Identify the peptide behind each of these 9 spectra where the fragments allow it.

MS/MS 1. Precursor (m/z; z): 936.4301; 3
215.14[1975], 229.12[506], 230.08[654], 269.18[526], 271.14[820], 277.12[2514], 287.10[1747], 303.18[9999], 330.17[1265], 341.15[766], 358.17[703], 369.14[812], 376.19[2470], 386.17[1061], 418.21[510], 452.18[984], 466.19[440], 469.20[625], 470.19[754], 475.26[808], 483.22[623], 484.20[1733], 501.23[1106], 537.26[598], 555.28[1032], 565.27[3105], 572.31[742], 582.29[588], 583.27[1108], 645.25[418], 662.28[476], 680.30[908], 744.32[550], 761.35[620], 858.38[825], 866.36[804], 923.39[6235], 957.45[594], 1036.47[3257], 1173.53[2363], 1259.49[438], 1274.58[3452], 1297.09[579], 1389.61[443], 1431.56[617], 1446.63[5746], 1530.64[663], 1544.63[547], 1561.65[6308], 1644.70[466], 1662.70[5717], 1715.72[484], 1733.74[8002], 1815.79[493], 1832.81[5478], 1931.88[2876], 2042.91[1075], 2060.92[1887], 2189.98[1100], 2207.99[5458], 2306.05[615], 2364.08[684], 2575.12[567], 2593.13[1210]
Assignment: no confident match

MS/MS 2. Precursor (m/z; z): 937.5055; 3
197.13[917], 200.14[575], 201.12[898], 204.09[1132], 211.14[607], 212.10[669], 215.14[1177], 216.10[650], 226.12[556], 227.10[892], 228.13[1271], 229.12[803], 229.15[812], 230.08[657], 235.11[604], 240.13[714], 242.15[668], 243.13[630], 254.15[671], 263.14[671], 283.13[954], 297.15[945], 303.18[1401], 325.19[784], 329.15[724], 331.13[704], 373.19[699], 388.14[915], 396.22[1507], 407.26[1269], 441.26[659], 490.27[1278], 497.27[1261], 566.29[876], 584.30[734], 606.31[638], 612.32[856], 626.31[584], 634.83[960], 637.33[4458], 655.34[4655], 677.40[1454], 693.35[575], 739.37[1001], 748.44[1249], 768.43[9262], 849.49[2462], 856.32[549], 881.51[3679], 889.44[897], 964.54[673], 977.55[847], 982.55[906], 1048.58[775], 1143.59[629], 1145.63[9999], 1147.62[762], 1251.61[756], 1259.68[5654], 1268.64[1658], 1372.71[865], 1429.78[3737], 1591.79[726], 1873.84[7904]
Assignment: (cam)-VPAATSAIITNDGIGINPAQTAGNVFLK
Probability: 75%
Annotated peaks: 407.26 y3, 677.40 y6, 748.44 y7, 849.49 y8, 977.55 y9, 1048.58 y10, 1145.63 y11, 1259.68 y12, 1429.78 y14, 254.15 b2, 325.19 b3, 396.22 b4, 497.27 b5, 584.30 b6, 655.34 b7, 768.43 b8, 881.51 b9, 982.55 b10, 1268.64 b13, 566.29 b6-H2O, 637.33 b7-H2O, 964.54 b10-H2O, 1251.61 b13-NH3, 197.13 internal IT-H2O, 200.14 internal IN-CO, 212.10 internal NP, 215.14 internal IT, 216.10 internal TN, 228.13 internal IN, 230.08 internal ND, 240.13 internal PAA, 297.15 internal PAQ, 331.13 internal TND, 388.14 internal TNDG

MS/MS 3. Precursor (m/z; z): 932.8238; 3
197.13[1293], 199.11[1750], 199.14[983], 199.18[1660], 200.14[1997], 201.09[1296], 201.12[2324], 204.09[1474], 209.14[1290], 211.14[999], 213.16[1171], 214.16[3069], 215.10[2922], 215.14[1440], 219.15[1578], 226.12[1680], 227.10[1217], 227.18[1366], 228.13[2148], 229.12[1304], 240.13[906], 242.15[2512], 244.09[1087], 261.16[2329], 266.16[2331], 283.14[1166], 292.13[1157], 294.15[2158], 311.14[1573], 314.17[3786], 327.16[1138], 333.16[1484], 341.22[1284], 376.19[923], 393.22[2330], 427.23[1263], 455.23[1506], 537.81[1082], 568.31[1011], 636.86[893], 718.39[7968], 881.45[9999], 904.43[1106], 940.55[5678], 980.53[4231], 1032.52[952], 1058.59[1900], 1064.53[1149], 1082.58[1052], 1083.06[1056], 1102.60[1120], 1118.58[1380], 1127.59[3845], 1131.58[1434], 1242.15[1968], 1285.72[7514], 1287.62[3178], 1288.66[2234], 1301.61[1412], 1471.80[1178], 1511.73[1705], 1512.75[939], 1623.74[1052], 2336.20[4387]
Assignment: unknown

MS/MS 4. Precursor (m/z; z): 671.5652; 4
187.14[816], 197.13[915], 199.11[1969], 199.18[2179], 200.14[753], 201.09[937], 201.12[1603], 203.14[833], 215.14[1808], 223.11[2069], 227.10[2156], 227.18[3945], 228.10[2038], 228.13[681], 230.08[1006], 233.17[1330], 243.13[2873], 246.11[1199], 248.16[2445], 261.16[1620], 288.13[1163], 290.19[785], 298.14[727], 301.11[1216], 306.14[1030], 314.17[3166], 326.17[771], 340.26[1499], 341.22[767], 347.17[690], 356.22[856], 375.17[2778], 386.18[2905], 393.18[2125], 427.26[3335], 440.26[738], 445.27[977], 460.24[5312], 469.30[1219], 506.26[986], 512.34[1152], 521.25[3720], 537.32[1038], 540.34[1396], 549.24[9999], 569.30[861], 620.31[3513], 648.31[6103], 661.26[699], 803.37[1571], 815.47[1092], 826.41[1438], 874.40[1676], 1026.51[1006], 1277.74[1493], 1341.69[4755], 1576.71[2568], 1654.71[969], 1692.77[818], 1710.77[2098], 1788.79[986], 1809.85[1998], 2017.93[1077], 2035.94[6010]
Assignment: not identified

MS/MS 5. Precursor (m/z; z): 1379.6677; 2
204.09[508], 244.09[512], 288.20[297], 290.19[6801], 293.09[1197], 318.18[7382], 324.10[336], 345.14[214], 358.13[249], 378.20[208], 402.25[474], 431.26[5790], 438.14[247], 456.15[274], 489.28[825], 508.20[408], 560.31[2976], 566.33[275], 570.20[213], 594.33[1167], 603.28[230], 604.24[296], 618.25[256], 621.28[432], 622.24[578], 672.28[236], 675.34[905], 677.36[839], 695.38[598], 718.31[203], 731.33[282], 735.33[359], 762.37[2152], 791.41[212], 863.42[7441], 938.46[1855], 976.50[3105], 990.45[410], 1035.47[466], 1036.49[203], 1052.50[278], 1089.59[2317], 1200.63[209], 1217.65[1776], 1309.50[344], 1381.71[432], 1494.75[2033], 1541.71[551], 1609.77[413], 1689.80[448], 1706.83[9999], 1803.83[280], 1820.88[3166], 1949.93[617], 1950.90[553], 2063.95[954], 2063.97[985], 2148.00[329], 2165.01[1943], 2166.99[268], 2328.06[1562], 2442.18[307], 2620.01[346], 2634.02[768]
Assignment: (cam)-FLLYTNENPDNYQLITSDASNIR
Probability: 70%
Annotated peaks: 288.20 y2, 402.25 y3, 489.28 y4, 560.31 y5, 675.34 y6, 762.37 y7, 863.42 y8, 976.50 y9, 1089.59 y10, 1217.65 y11, 1494.75 y13, 1609.77 y14, 1706.83 y15, 1820.88 y16, 1949.93 y17, 2063.97 y18, 2165.01 y19, 2328.06 y20, 318.18 b2, 431.26 b3, 594.33 b4, 695.38 b5, 938.46 b7, 1052.50 b8, 1689.80 y15-NH3, 2148.00 y19-NH3, 677.36 b5-H2O, 791.41 b6-H2O, 1035.47 b8-NH3, 290.19 a2, 566.33 a4, 244.09 internal NE, 345.14 internal TNE, 358.13 internal NEN, 378.20 internal LYT, 508.20 internal YTNE, 618.25 internal PDNYQ, 731.33 internal PDNYQL

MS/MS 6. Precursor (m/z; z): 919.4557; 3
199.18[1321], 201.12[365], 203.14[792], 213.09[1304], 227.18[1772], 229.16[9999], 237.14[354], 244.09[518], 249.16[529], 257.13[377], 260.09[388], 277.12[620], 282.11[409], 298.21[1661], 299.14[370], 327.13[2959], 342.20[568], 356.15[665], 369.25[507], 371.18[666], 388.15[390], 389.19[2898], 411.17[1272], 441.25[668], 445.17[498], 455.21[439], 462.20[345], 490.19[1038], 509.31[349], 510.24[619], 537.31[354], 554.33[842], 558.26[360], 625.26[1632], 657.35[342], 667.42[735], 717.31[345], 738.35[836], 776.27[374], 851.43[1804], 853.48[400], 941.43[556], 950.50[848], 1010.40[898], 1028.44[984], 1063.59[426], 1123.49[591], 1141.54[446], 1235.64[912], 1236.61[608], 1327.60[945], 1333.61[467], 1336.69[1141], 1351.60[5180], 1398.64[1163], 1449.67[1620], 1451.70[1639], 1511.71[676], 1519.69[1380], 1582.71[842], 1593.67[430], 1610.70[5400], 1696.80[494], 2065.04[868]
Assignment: LLAAGQLADALSQFHAAVDGDPDNYIA
Probability: 90%
Annotated peaks: 203.14 y2, 227.18 b2, 298.21 b3, 369.25 b4, 554.33 b6, 667.42 b7, 853.48 b9, 2065.04 b21, 537.31 b6-NH3, 199.18 a2

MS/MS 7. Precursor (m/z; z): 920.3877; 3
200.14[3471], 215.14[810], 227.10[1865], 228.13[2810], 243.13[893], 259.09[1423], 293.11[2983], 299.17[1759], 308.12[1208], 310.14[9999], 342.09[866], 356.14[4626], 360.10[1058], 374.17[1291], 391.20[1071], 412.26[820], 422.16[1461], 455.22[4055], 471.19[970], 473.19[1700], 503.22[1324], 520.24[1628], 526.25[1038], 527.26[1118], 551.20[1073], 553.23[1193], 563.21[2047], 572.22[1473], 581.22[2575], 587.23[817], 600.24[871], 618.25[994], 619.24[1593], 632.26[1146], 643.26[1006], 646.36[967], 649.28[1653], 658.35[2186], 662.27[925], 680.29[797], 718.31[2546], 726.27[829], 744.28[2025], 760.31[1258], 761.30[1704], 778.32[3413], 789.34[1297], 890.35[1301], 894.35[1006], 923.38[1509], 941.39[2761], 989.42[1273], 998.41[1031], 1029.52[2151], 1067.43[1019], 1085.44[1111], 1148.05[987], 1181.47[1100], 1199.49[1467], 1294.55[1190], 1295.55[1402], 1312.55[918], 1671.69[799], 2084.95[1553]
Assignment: QVYEEEYGSNLEDDVVGDTSGYYQ
Probability: 99%
Annotated peaks: 310.14 y2, 718.31 y6, 890.35 y8, 989.42 y9, 228.13 b2, 391.20 b3, 520.24 b4, 649.28 b5, 778.32 b6, 941.39 b7, 998.41 b8, 1085.44 b9, 1199.49 b10, 1312.55 b11, 293.11 y2-NH3, 600.24 y5-NH3, 374.17 b3-NH3, 503.22 b4-NH3, 632.26 b5-NH3, 760.31 b6-H2O, 761.30 b6-NH3, 923.38 b7-H2O, 1067.43 b9-H2O, 1181.47 b10-H2O, 1294.55 b11-H2O, 1295.55 b11-NH3, 200.14 a2, 215.14 internal LE-CO, 243.13 internal LE, 259.09 internal EE, 308.12 internal YGS, 342.09 internal EDD-H2O, 360.10 internal EDD, 422.16 internal YEE, 471.19 internal SGYY, 473.19 internal LEDD, 551.20 internal YEEE

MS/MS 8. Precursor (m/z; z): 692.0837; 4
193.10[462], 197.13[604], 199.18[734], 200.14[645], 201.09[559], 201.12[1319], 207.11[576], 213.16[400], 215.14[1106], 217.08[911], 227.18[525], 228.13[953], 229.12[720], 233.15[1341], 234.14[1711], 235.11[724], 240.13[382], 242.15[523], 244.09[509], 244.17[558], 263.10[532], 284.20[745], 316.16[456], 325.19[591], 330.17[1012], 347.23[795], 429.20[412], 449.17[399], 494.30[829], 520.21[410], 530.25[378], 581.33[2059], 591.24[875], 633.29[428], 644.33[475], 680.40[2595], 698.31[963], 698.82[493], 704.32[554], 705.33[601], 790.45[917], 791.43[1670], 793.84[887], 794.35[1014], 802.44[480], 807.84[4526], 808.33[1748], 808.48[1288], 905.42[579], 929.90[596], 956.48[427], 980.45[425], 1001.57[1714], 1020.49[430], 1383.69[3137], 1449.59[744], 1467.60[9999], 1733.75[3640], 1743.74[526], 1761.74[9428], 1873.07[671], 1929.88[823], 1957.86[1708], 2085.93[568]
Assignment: SGSLEFSIPGQPNDFFPVQVSFISK with a calcium ion in place of two protons (+37.947 Da); the site is not settled
Probability: 40%
Annotated peaks: 234.14 y2, 347.23 y3, 494.30 y4, 581.33 y5, 680.40 y6, 1467.60 b14, 1761.74 b16, 1957.86 b18, 2085.93 b19, 790.45 y7-H2O, 791.43 y7-NH3, 1449.59 b14-H2O, 1743.74 b16-H2O, 1733.75 a16, 1929.88 a18, 197.13 internal PV, 200.14 internal VQ-CO, 201.12 internal SL, 207.11 internal FS-CO, 228.13 internal VQ, 235.11 internal FS, 263.10 internal DF, 325.19 internal PVQ

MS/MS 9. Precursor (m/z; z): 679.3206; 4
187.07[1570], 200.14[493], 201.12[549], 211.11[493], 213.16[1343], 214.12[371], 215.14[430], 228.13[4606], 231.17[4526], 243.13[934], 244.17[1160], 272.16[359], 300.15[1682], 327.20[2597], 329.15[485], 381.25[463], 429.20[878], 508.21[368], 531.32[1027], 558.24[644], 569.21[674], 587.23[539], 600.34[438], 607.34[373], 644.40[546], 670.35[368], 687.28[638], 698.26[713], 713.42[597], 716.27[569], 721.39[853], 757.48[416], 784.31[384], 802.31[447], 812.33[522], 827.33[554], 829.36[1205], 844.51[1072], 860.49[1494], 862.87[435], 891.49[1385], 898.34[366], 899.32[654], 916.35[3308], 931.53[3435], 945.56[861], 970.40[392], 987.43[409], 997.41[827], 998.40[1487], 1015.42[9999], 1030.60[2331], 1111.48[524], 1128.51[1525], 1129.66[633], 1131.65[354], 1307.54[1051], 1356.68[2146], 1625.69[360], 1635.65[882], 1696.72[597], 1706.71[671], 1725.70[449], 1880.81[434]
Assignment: AVENPTATEIQDVC(cam)SAVGLNAFLEK with a calcium ion in place of two protons (+37.947 Da); the site is not settled
Probability: 40%
Annotated peaks: 607.34 y5, 721.39 y6, 891.49 y8, 300.15 b3, 1307.54 b12, 1880.81 b18, 1635.65 b15-H2O, 1706.71 b16-H2O, 272.16 a3

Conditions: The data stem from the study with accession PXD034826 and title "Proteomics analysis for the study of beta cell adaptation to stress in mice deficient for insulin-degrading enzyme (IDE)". The sample under study is from Mus musculus. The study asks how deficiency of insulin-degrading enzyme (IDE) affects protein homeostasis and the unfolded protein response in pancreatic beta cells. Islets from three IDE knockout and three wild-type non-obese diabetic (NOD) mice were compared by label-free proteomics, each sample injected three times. Digestion enzyme: trypsin. The measurements were made on timsTOF. The peak lists were processed by MaxQuant, which moves fragments of known charge to their 1+ m/z.